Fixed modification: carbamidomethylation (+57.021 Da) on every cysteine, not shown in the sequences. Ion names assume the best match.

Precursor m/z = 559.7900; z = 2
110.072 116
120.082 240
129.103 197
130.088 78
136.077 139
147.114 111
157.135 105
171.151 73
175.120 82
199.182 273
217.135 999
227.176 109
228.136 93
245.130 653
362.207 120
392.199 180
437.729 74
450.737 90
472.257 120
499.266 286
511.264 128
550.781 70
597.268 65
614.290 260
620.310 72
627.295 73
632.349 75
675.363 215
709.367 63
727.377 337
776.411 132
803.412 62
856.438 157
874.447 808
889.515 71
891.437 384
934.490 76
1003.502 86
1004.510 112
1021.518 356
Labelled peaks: y1 at 147.114; y3 at 362.207; y4 at 499.266; y5 at 614.290; y6 at 727.377; y7 at 874.447; y7++ at 437.729; y8 at 1021.518; y8++ at 511.264; b2 at 245.130; b3 at 392.199; b5 at 620.310; y1-H2O at 129.103; y1-NH3 at 130.088; y5-NH3 at 597.268; y6-H2O at 709.367; y7-H2O at 856.438; y8-H2O at 1003.502; a2 at 217.135; precursor-H2O++ at 550.781; imm H at 110.072; imm F at 120.082
Assignment: PFFIDHNTK, 90%
PTMs: none
Calculated mass: 1117.5556 Da
Intensity explained: 70%
Bonds covered: 7 of 8
Order taken from the database: N7-T8

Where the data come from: The sample originates from Homo sapiens. The enzyme used for digestion was trypsin. Fragmentation was carried out by HCD.